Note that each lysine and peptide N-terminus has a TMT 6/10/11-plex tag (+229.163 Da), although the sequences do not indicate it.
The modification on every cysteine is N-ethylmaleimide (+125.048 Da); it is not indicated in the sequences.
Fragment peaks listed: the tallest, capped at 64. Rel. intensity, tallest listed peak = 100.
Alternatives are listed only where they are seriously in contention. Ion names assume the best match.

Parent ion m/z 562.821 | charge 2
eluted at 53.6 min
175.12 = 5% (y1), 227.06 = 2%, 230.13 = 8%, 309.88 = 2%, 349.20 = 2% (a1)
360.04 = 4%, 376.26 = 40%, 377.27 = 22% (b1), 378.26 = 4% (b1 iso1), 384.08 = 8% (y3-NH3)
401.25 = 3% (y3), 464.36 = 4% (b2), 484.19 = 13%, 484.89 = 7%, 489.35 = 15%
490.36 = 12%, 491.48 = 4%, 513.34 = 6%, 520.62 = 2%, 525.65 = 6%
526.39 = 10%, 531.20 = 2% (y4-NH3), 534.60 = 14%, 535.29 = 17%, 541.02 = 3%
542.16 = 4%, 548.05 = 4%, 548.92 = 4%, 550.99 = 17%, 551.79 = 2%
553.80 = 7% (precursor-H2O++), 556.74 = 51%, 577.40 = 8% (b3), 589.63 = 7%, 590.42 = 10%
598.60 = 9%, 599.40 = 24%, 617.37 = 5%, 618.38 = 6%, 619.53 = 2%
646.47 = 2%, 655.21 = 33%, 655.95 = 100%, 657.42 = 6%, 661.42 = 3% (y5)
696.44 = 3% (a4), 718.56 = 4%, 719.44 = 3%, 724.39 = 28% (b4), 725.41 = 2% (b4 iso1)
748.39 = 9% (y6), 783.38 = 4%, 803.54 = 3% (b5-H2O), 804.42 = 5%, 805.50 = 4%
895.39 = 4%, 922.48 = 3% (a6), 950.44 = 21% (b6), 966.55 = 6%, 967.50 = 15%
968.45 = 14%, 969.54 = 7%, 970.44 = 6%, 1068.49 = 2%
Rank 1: FSLFPER, probable
Chemical formula: C51[13C]4H82N11[15N]O13
Monoisotopic mass: 1123.6229 Da
Matched intensity: 21%
Bond coverage: 5 of 6
Observed mass: 1123.627 Da
Residues the ladder does not order: P5-E6

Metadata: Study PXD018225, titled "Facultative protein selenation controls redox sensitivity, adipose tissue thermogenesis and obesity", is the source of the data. The sample derives from Mus musculus. Proteins were digested with trypsin. Fragment spectra were generated by CID and measured on LTQ Orbitrap Velos. MS2 resolution: low (0.5 m/z tolerance).